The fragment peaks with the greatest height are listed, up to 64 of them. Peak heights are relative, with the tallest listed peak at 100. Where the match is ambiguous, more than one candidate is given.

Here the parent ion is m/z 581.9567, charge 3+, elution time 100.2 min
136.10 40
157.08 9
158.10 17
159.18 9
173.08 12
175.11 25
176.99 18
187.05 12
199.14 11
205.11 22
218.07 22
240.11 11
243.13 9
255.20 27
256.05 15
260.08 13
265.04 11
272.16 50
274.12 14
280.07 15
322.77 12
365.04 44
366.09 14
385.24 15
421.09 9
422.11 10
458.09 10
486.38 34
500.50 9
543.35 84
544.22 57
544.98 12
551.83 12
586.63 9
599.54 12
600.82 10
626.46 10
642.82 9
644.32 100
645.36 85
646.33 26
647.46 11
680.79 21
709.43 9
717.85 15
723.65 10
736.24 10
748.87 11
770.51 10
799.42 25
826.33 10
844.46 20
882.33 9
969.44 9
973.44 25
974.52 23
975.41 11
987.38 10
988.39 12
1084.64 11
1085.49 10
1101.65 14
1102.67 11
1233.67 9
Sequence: FGC[Carbamidomethyl]FMKESITGTLPR, high, 99%
Elemental formula: C77H122N20O22S2
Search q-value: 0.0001
Protein: Plasma kallikrein (Klkb1, P26262)
Residues: 75-89
Protein's organism: Mus musculus
Ion assignments: 644.32 -> y6 | 543.35 -> y5 | 272.16 -> y2 | 365.04 -> b3 | 486.38 -> y4 | 175.11 -> y1 | 973.44 -> y9 | 205.11 -> b2 | 680.79 -> b12(2+) | 844.46 -> y8 | 176.99 -> a2 | 158.10 -> y1-NH3 | 385.24 -> y3 | 366.09 -> b3 isotope | 1101.65 -> y10 | 187.05 -> b2-H2O | 322.77 -> y6(2+) | 1102.67 -> y10 isotope | 1084.64 -> y10-NH3 | 987.38 -> b8 | 770.51 -> y13(2+) | 882.33 -> b7-H2O | 157.08 -> y1-H2O

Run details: Organism: Mus musculus. The peptides result from digestion with trypsin. Fragments were measured at unit resolution, so match them within 0.5 m/z.